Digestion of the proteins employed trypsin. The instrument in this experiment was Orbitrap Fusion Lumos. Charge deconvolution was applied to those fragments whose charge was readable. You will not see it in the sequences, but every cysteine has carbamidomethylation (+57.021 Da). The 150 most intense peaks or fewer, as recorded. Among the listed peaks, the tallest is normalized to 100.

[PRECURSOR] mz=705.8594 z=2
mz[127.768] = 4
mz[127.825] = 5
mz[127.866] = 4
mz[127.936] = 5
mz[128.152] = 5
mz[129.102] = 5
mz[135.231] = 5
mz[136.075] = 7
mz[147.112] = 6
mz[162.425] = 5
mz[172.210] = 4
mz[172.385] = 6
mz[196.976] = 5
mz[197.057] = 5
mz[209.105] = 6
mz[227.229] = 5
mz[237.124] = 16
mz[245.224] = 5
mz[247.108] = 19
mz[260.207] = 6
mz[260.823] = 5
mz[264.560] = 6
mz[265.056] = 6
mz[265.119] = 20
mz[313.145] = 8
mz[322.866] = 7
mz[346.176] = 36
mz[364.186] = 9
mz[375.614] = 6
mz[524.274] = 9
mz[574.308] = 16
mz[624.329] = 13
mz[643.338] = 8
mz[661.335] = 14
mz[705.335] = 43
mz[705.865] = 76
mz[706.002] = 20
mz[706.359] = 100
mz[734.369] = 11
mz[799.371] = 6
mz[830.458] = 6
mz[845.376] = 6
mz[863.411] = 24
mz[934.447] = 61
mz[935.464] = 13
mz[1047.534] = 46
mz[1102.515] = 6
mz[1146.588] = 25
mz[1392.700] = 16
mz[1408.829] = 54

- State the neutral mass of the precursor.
  1409.704 Da, found by subtracting 1.00728 from the m/z and multiplying the difference by 2.

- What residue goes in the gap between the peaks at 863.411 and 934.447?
  That is a gap of 71.036, so it matches alanine (A) (residue mass 71.037).

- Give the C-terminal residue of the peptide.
  That is lysine (K).

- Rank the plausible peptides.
  YTVLAESKNEEK, confident, 99%

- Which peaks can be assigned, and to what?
  934.447 (y8), 1047.534 (y9), 346.176 (b3-H2O), 863.411 (y7), 265.119 (b2), 247.108 (b2-H2O), 237.124 (a2), 624.329 (y11++), 734.369 (y6), 364.186 (b3), 524.274 (y9++), 136.075 (imm. Y), 147.112 (y1), 129.102 (y1-H2O)

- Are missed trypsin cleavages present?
  The number of missed sites is 1: after K8.

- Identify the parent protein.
  Splicing factor, suppressor of white-apricot homolog (Sfswap, Q3USH5), residues 265 to 276.

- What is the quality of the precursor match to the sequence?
  Computed m/z 705.8592, giving +0.3 ppm error.